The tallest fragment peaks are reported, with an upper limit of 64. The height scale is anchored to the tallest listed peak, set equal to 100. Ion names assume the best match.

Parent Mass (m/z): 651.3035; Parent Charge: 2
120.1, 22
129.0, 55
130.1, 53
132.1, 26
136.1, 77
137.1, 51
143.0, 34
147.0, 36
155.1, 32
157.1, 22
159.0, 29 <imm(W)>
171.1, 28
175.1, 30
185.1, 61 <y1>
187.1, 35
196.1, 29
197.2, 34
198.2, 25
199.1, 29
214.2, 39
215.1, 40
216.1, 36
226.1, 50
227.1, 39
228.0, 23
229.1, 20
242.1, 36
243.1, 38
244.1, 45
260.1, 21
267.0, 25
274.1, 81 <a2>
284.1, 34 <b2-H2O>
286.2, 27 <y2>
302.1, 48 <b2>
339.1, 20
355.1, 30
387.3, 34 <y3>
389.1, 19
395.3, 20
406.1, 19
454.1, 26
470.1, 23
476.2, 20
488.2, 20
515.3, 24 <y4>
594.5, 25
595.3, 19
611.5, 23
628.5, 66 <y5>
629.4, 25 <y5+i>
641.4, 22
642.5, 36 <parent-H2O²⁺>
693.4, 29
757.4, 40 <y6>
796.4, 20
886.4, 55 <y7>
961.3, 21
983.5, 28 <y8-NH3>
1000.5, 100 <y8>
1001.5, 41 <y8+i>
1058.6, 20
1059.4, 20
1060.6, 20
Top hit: DWNEELQTTR(+10), 99%
PTMs: a heavy SILAC label on R10; Molecular formula: C48[13C]6H82N12[15N]4O21; Intensity explained: 34%; Observed mass: 1300.592 Da; Stretches of unproven order: D1-W2

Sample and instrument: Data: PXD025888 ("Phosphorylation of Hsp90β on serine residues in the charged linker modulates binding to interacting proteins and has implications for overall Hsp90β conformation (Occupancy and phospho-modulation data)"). Species: Homo sapiens. Tandem mass spectra were obtained on Orbitrap Fusion. MS2 resolution: low (0.5 m/z tolerance).